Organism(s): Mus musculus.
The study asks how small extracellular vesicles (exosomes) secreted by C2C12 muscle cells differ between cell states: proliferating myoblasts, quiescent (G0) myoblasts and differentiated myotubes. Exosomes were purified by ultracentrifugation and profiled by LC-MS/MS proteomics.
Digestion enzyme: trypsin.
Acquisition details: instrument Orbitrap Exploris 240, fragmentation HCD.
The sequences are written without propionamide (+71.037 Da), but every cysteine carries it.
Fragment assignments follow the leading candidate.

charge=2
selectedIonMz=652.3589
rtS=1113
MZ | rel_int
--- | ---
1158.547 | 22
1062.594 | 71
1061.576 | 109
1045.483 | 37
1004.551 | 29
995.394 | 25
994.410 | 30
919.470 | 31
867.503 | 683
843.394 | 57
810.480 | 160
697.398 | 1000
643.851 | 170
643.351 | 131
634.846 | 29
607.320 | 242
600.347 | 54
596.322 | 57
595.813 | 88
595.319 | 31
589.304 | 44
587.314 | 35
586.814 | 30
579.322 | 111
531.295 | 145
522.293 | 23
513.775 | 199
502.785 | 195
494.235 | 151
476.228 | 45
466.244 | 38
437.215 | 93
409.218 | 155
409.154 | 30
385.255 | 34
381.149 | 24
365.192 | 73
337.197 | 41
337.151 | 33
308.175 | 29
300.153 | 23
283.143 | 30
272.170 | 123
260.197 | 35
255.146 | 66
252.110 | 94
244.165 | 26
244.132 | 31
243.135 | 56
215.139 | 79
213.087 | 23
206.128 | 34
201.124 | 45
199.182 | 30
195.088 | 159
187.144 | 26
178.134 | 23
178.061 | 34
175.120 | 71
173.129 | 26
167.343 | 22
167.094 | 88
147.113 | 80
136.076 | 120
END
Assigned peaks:
  167.09 int. GH-CO
  175.12 y1
  195.09 int. GH
  215.14 a2
  243.14 b2
  252.11 int. GHG
  255.15 y2-NH3
  272.17 y2
  300.15 b3
  365.19 int. GHGL
  381.15 int. EGHG
  385.26 y3
  409.22 a4
  437.22 b4
  466.24 a5
  476.23 b5-H2O
  494.24 b5
  502.79 y9++
  522.29 y10-H2O++
  531.30 y10++
  579.32 a6
  586.81 y11-H2O++
  587.31 y11-NH3++
  589.30 b6-H2O
  595.81 y11++
  600.35 y5
  607.32 b6
  643.35 p-H2O++
  643.85 p-NH3++
  697.40 y6
  810.48 y7
  867.50 y8
  919.47 b9
  1004.55 y9
  1061.58 y10
Top hit: LEGHGLPTNLPR
Match probability: 0.99
Not ruled out: none found
Chemical formula: C57H94N18O17; Mass error: -0.9 ppm; Bond coverage: 10 of 11; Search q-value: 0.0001; Stretches of unproven order: T8-N9